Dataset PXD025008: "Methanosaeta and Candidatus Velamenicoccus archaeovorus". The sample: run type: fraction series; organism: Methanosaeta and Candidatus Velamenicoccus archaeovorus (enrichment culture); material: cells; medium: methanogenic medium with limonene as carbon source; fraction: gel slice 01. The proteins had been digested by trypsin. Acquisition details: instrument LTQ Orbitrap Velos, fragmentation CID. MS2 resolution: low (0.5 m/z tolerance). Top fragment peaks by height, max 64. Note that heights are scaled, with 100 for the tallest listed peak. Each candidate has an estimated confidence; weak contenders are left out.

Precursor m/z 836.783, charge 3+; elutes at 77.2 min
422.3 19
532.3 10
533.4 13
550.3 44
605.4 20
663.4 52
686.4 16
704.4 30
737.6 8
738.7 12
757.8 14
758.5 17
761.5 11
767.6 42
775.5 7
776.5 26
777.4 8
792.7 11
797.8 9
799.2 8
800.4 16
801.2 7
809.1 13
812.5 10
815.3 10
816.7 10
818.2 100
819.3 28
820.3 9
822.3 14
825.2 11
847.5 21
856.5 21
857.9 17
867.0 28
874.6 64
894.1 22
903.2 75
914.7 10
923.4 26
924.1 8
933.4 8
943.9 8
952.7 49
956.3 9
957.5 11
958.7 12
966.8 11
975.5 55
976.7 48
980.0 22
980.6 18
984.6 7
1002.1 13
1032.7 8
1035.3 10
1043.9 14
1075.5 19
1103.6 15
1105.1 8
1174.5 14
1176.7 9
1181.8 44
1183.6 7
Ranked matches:
* AASEFVVGLTGAASATVEALIQQFK 99%
Observed mass: 2507.327 Da | Peptide ends: one end was not made by the enzyme | Stretches of unproven order: S3-F5, A13-A15, T16-E18, Q23-F24
Ion assignments:
mz,ion
422.3,y3
532.3,y4-H2O
550.3,y4
605.4,b6
663.4,y5
686.4,b7-H2O
704.4,b7
761.5,b8
767.6,y15(2+)
776.5,y6
777.4,y6+i
818.2,y16(2+)
847.5,y7
856.5,b9-H2O
867.0,b19(2+)
874.6,b9 or y17(2+)
903.2,y18(2+)
914.7,b20-H2O(2+)
952.7,y19(2+)
957.5,b10-H2O
975.5,b10
1002.1,y20(2+)
1032.7,b11
1035.3,b22-H2O(2+)
1075.5,y9 or y21(2+)
1103.6,b12
1176.7,y10
1181.8,b24(2+)
1183.6,y23(2+)